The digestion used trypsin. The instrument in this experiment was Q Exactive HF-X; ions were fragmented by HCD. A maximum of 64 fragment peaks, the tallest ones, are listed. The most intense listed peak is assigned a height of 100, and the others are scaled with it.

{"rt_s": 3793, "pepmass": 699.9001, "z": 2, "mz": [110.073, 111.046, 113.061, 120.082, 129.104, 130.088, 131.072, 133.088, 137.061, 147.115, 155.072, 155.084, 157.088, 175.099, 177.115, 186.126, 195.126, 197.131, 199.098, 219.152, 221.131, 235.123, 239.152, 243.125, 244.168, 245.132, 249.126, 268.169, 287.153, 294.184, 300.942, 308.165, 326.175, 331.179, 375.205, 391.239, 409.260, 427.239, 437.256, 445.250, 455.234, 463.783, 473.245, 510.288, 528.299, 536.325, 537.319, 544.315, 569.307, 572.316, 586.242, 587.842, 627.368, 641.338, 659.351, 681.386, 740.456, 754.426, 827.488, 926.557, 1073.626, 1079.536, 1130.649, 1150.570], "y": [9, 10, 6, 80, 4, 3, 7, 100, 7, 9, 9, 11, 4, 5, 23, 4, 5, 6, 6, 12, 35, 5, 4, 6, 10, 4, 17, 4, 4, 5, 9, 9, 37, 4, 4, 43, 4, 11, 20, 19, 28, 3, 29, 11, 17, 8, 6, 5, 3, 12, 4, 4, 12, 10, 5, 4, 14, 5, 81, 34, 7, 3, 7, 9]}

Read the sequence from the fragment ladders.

Precursor m/z 699.9001 at 2+ works out to 1397.786 Da neutral mass.

y ladder from the C-terminus, baseline water + proton = 19.018:
y1 147.115: +128.097 = K
y2 294.184: +147.069 = F
y3 391.239: +97.055 = P
y4 528.299: +137.060 = H
y5 627.368: +99.069 = V
y6 740.456: +113.088 = L/I
y7 827.488: +87.032 = S
y8 926.557: +99.069 = V
y9 1073.626: +147.069 = F
From the last y ion up to MH+: 325.17 = a gap, left open

b series, reading in from the N-terminus, initial value a proton (1.007):
b 326.175: +325.168 = a gap, left open
b 473.245: +147.070 = F
b 572.316: +99.071 = V
b 659.351: +87.035 = S

These singly charged ions give only part of the sequence: <325.168>FVSLVHPFK. Leu and Ile weigh the same, so both are written L.

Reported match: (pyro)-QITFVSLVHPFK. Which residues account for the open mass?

(pyro)-QIT weighs 325.164, for the gap of 325.168.
Peptide mass: 1397.771 Da (calculated).

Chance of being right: 99%
Explained peaks: H immonium at 110.07, F immonium at 120.08, y(1)-H2O at 129.10, y(1)-NH3 at 130.09, y(1) at 147.12, a(2) at 197.13, int. TF-CO at 221.13, int. HP at 235.12, int. PF at 245.13, int. TF at 249.13, y(2) at 294.18, b(3)-H2O at 308.17, b(3) at 326.18, y(3) at 391.24, int. SLVH at 437.26, a(4) at 445.25, b(4)-H2O at 455.23, y(8)^2 at 463.78, b(4) at 473.25, y(4)-H2O at 510.29, y(4) at 528.30, y(9)^2 at 537.32, b(5) at 572.32, y(10)^2 at 587.84, y(5) at 627.37, b(6)-H2O at 641.34, b(6) at 659.35, y(6) at 740.46, b(7)-H2O at 754.43, y(7) at 827.49, y(8) at 926.56, y(9) at 1073.63